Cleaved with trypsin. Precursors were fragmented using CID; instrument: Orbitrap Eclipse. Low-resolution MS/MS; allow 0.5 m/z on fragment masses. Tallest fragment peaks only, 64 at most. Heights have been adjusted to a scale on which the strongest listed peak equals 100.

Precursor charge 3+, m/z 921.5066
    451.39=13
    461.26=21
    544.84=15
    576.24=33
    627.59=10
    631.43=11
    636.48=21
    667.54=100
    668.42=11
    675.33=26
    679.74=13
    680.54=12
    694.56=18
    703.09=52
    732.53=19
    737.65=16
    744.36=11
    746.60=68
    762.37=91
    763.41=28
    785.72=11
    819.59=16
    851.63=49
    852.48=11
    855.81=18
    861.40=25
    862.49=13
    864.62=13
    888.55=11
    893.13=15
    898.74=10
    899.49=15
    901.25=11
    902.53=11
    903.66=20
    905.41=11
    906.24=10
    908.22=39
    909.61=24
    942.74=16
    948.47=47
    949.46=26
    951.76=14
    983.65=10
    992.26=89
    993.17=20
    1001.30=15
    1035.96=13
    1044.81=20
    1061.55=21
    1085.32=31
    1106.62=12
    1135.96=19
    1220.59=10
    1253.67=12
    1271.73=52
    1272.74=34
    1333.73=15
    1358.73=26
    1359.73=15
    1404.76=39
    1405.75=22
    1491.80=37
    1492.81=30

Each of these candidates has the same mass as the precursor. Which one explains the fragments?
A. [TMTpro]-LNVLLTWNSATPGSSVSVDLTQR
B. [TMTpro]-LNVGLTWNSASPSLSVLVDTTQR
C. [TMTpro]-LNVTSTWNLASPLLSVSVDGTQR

Candidate C, [TMTpro]-LNVTSTWNLASPLLSVSVDGTQR. Compare the matched b and y ions: 3 for A, 3 for B and 19 for C.

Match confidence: 99%
Assigned peaks: 461.26 is y4, 576.24 is y5, 631.43 is b3, 636.48 is y12^2, 667.54 is b9^2, 675.33 is y6, 679.74 is y13^2, 703.09 is b10^2, 732.53 is b4, 744.36 is y7-18, 746.60 is b11^2, 762.37 is y7, 763.41 is y7 13C, 819.59 is b5, 851.63 is b13^2, 861.40 is y8, 862.49 is y8 13C, 902.53 is b6-18, 908.22 is b14^2, 942.74 is b15-18^2, 948.47 is y9, 949.46 is y9 13C, 951.76 is b15^2, 992.26 is b16-18^2, 1001.30 is b16^2, 1044.81 is b17^2, 1061.55 is y10, 1085.32 is b18-18^2, 1106.62 is b7, 1220.59 is b8, 1253.67 is y12-18, 1271.73 is y12, 1272.74 is y12 13C, 1333.73 is b9, 1358.73 is y13, 1359.73 is y13 13C, 1404.76 is b10, 1405.75 is b10 13C, 1491.80 is b11, 1492.81 is b11 13C